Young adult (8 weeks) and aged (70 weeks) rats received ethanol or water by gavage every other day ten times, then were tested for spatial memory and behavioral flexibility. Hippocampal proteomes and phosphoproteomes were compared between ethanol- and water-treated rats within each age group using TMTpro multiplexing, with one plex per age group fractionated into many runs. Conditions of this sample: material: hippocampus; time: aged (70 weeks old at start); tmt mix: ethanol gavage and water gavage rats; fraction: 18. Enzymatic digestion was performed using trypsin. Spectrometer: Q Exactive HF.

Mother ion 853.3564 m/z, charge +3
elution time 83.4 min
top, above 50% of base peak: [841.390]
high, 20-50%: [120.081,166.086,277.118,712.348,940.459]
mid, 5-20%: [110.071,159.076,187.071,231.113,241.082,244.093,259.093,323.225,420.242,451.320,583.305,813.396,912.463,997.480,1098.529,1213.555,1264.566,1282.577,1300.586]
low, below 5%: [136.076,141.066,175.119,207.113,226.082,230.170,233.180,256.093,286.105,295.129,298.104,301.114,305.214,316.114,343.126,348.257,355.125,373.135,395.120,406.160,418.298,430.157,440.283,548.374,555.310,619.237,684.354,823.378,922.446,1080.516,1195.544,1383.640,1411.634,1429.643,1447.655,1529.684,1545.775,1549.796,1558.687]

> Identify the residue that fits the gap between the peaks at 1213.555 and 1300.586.
Measured gap 87.031 versus residue mass 87.032: a match to serine (S).

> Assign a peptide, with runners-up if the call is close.
#1 (+304.21)-DYEEVGTDSFEEENEGEEF | 0.99

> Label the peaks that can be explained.
166.09	y1
295.13	y2
420.24	b1
583.31	b2
712.35	b3
841.39	b4
940.46	b5
997.48	b6
1098.53	b7
1213.56	b8
1300.59	b9
1447.66	b10
277.12	y2-H2O
406.16	y3-H2O
823.38	b4-H2O
922.45	b5-H2O
1080.52	b7-H2O
1195.54	b8-H2O
1282.58	b9-H2O
1429.64	b10-H2O
1558.69	b11-H2O
555.31	a2
684.35	a3
813.40	a4
912.46	a5
141.07	internal GT-H2O
159.08	internal GT
187.07	internal EG
226.08	internal EN-H2O
241.08	internal EE-H2O
244.09	internal EN
259.09	internal EE
298.10	internal EGE-H2O
301.11	internal NEG
316.11	internal EGE
355.13	internal EEN-H2O
373.14	internal EEN
430.16	internal ENEG
120.08	imm F
136.08	imm Y
305.21	cleaved tag

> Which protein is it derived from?
Tubulin alpha-8 chain (Tuba8, Q6AY56), residues 431 to 449; the same sequence is also encoded elsewhere (other genes: 2).

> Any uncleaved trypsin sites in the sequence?
Missed sites: 0.

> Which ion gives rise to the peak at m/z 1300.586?
You are looking at b9 at m/z 1300.586, which corresponds to the first 9 residues (DYEEVGTDS), charge 1+.

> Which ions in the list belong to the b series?
b1, b2, b3, b4, b5, b6, b7, b8, b9 and b10.